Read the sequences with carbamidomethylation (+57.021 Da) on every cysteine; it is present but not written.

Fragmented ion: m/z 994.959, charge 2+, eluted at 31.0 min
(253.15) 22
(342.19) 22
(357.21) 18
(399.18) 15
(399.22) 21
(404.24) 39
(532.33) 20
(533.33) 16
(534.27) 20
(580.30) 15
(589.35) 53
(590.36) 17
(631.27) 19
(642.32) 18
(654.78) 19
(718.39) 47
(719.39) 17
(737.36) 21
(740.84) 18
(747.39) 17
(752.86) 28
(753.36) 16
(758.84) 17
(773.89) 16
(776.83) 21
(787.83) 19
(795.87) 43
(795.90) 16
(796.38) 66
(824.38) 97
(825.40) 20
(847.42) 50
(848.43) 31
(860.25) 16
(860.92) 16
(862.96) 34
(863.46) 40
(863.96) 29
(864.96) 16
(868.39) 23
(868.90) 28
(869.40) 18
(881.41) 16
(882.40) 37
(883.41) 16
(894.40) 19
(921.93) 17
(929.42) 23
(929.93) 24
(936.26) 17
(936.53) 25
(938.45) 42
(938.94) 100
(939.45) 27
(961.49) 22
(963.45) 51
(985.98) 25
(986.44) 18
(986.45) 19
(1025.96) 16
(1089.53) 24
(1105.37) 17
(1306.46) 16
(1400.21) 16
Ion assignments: y5+ 404.24 | y6+ +K 532.33 | y7+ +G 589.35 | y8+ +E 718.39 | y9+ +E 847.42 | y11+ +EL 1089.53 | y14++ +EQM[+15.9949] 747.39 | y15++ +P 795.87 | y16++ +G 824.38 | y18++ +LD 938.45 | b3+ +[+42.0106]-ALD 342.19 | b4+ +G 399.22 | b7+ +PEQ 753.36 | b18++ or y18-H2O++ 929.42 | parent-H2O++ 985.98 | y7+ iso1 590.36 | y8+ iso1 719.39 | y9+ iso1 848.43
Candidates:
1. [+42.0106]-ALDGPEQM[+15.9949]ELEEGKAGSGL: likely, 80%

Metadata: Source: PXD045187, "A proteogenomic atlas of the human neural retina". Sample organism: Homo sapiens. Protease for the digest: chymotrypsin. Run on timsTOF Pro 2. Fragment masses are of low resolution, good to about 0.5 m/z.